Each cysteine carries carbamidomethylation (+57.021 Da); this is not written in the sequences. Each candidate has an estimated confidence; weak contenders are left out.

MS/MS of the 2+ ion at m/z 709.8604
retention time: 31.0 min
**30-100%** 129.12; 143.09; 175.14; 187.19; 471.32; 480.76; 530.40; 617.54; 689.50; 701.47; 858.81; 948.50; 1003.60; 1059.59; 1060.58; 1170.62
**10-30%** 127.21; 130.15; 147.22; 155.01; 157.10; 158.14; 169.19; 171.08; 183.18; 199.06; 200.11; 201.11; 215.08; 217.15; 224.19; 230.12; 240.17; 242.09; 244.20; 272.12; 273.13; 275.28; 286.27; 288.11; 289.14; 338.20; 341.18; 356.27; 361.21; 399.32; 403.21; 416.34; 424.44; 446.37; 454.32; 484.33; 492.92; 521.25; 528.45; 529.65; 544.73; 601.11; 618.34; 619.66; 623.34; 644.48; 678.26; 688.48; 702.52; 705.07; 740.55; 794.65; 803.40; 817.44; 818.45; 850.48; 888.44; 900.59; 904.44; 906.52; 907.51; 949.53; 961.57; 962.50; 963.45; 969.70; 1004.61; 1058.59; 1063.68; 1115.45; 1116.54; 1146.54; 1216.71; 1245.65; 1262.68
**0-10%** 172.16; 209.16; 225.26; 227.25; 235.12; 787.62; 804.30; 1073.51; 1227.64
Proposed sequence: RAQDAFNAELQR
Chance of being right: 0.98
Modifications: none | Error: +0.0 ppm | Explained intensity: 25% | Bond coverage: 7 of 11 | Measured neutral mass: 1417.706 Da | Order not fixed by the main ion series: A2-Q3, A5-F6, A8-E9, L10-Q11
Identified fragments: 129.12 a1+, 157.10 y1-H2O+, 175.14 y1+, 286.27 y2-NH3+, 338.20 b3-H2O+, 356.27 b3+, 399.32 y3-NH3+, 416.34 y3+, 454.32 b4-NH3+, 471.32 b4+, 689.50 b6+, 803.40 b7+, 948.50 y8+, 949.53 y8+ M+1, 1003.60 b9+, 1004.61 b9+ M+1, 1063.68 y9+, 1227.64 b11-NH3+, 1262.68 y11+

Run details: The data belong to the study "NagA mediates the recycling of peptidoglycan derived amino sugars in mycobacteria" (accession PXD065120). Species: Mycolicibacterium smegmatis. The sample: material: whole cells; medium: Middlebrook 7H9; time: mid-exponential phase (OD600 0.8); genotype: wild type. For digestion, trypsin was used. Instrument: Orbitrap Fusion. Fragment tolerance: 0.5 m/z.